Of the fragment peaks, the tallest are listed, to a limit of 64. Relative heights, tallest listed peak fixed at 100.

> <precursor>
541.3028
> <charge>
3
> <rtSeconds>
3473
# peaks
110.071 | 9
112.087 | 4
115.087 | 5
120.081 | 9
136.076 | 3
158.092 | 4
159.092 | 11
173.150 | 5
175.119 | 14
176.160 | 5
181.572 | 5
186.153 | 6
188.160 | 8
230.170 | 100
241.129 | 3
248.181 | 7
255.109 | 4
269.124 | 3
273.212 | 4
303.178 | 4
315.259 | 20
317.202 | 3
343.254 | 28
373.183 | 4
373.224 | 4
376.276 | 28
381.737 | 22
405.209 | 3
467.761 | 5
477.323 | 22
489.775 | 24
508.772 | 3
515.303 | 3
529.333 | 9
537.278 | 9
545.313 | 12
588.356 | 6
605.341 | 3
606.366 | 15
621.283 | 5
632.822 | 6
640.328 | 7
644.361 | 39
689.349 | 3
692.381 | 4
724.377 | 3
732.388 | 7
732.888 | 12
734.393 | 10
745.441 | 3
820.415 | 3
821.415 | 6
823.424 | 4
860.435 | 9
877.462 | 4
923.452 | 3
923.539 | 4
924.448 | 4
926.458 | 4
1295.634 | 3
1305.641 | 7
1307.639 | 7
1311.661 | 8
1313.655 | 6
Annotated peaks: 376.276 is y(1) | 477.323 is y(2) | 606.366 is y(3) | 381.737 is y(4) 2+ | 489.775 is y(6) 2+ | 640.328 is y(8) 2+ | 343.254 is b(1) | 529.333 is b(2) | 644.361 is b(3) | 860.435 is b(5) | 508.772 is b(6) 2+ | 588.356 is y(3)-H2O | 745.441 is y(4)-NH3 | 373.224 is y(4)-NH3 2+ | 315.259 is a(1) | 373.183 is int TDR | 112.087 is immonium R-NH3 | 159.092 is immonium W | 230.170 is tag ion
Best match: (+229.16)-IWDTDRETK(+229.16), probability 0.99
Mods: a TMT 6/10/11-plex tag on the N-terminus and a TMT 6/10/11-plex tag on K9; Chemical formula: C66[13C]8H118N16[15N]2O22; Calculated monoisotopic mass: 1620.8877 Da; Error: -0.7 ppm; Intensity explained: 59%; Bond coverage: 7 of 8; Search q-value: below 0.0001; Organism: Mus musculus; Neutral mass: 1620.887 Da

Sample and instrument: Source species: Mus musculus. Sample conditions: strain: C57BL/6J background; material: hippocampus; time: postnatal day 20; extract: total proteome (phospho-enrichment flow-through), high-pH reversed-phase fraction; tmt mix: 5 control and 5 Ndr1/2 double knockout hippocampi; fraction: high-pH fraction 4. Enzyme used for proteolysis: trypsin. The fragmentation method was HCD, and the measurements were made on Orbitrap Eclipse.